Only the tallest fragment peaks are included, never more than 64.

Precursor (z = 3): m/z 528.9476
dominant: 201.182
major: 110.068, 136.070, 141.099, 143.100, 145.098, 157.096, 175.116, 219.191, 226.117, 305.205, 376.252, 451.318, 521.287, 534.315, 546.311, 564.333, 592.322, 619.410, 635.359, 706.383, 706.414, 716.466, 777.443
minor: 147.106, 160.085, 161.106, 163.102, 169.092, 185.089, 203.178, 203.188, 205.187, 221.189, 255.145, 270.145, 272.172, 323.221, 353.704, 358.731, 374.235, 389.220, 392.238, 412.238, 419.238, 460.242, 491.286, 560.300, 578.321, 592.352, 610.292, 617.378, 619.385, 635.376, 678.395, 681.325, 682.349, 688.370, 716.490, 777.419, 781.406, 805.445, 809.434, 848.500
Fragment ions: 175.116 y1, 255.145 y2-NH3, 272.172 y2, 392.238 b1, 521.287 b2, 564.333 a3, 592.322 b3, 635.359 y5
Proposed sequence: [iTRAQ8plex]-SEAPSSSTYVPR, probability 90%
PTMs: an iTRAQ 8-plex tag on the N-terminus | Monoisotopic mass: 1583.8098 Da | Neutral mass: 1583.821 Da | Residues whose order the peaks leave open: P4-S7, T8-V10

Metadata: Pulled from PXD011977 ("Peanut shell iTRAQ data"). The analysed material came from Arachis hypogaea. The sample: run type: fraction series; material: shell; extract: high-pH reversed-phase peptide fraction; itraq channels: mixed treatment conditions. For digestion, trypsin was used. Which instrument? TripleTOF 5600.